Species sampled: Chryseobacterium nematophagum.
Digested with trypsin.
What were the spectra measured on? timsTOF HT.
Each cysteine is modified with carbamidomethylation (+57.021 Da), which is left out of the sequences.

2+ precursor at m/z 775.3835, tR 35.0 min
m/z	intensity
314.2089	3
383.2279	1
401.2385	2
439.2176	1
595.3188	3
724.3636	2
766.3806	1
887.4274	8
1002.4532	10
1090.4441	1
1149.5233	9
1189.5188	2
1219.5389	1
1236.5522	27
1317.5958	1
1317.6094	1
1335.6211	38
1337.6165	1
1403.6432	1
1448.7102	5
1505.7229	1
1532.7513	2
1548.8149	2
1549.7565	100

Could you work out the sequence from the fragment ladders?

A neutral mass of 1548.752 Da follows from the precursor at m/z 775.3835 with charge 2+.

Take water plus a proton (19.018) as the start and read the y series from the C-terminus:
y ion 439.2176: +420.1998 = a stretch of undetermined residues
y ion 595.3188: +156.1012 = R
y ion 724.3636: +129.0448 = E
y ion 887.4274: +163.0638 = Y
y ion 1002.4532: +115.0258 = D
y ion 1149.5233: +147.0701 = F
y ion 1236.5522: +87.0289 = S
y ion 1335.6211: +99.0689 = V
y ion 1448.7102: +113.0891 = L/I
Between the last y ion and the whole peptide (MH+): 101.05 = T

Here is the b series, read from the N-terminus and starting from a proton (1.007):
b ion 314.2089: +313.2016 = a stretch of undetermined residues
b ion 401.2385: +87.0296 = S
b ion 1403.6432: +1002.4047 = a stretch of undetermined residues
Delta mass, final b ion to full peptide (MH+ minus water): 128.11 = K

From b 1403.6432, y 439.2176 and the neutral mass: 292.09 = a gap that may be E + Y (this step gives no order)

From these steps alone: TLVSFDYER(292.09 Da)K. L is written for L/I.

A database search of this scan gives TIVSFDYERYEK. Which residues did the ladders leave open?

Gap 292.09 -> YE (292.106)
Peptide mass: 1548.746 Da (calculated).

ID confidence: very strong
Labelled peaks: 439.2176 is y3, 595.3188 is y4, 724.3636 is y5, 887.4274 is y6, 1002.4532 is y7, 1149.5233 is y8, 1236.5522 is y9, 1335.6211 is y10, 1448.7102 is y11, 314.2089 is b3, 401.2385 is b4, 1403.6432 is b11, 1219.5389 is y9-NH3, 1317.6094 is y10-H2O, 383.2279 is b4-H2O, 766.3806 is precursor-H2O++, 1549.7565 is precursor